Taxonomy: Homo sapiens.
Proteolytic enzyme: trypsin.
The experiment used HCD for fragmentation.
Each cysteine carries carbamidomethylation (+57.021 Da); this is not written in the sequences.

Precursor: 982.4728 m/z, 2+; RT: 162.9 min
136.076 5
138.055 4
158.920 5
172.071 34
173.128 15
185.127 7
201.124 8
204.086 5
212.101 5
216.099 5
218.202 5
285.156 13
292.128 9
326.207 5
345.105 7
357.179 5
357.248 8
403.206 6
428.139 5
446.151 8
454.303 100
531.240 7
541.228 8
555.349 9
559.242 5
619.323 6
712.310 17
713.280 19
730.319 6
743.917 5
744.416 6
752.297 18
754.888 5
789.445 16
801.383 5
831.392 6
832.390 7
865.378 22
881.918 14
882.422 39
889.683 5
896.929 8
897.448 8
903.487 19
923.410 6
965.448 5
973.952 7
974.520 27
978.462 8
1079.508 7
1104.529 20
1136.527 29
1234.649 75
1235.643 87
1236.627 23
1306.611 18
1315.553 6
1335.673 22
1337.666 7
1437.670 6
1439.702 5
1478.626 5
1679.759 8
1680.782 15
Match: GNIDN[Deamidated]NTPYANSFTPPIK [0.70] / GNIDNN[Deamidated]TPYANSFTPPIK [0.25]
Same sequence; the site is what is uncertain.
Species: Homo sapiens
Measured neutral mass: 1962.931 Da
Peak labels (best match):
- 357.248: y3
- 454.303: y4
- 555.349: y5
- 789.445: y7
- 903.487: y8
- 974.520: y9
- 1234.649: y11
- 1335.673: y12
- 1679.759: y15
- 896.929: y16(2+)
- 172.071: b2
- 285.156: b3
- 831.392: y15-H2O(2+)
- 713.280: b7-NH3
- 973.952: parent-NH3(2+)
- 216.099: internal NT
- 345.105: internal DN[Deamidated]N
- 446.151: internal DN[Deamidated]NT
- 136.076: Y immonium
- 1235.643: y11 13C